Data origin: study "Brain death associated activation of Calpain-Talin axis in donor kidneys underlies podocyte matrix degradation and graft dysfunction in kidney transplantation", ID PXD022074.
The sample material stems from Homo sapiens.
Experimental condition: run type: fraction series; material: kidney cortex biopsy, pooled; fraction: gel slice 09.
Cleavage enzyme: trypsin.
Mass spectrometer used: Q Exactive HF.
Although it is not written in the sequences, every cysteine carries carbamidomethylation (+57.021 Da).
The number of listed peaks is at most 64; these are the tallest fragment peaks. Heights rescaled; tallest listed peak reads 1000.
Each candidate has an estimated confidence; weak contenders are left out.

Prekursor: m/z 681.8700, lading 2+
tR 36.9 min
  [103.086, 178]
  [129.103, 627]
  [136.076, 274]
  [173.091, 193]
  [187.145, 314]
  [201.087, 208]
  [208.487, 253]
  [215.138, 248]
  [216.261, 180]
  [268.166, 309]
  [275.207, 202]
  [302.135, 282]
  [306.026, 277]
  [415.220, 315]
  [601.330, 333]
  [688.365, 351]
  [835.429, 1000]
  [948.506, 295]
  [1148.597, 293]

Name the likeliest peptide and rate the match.
ITAEIFSPNDKK
Certainty: high, 99%
Other contenders: none

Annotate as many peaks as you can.
y7 835.429, y1-H2O 129.103, y6 688.365, y5 601.330, b4 415.220, a2 187.145, b3-H2O 268.166, y8 948.506, y10 1148.597, int. TAE 302.135, b2 215.138, int. AE 201.087, y2 275.207, int. TA 173.091

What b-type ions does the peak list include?
b2 and b4.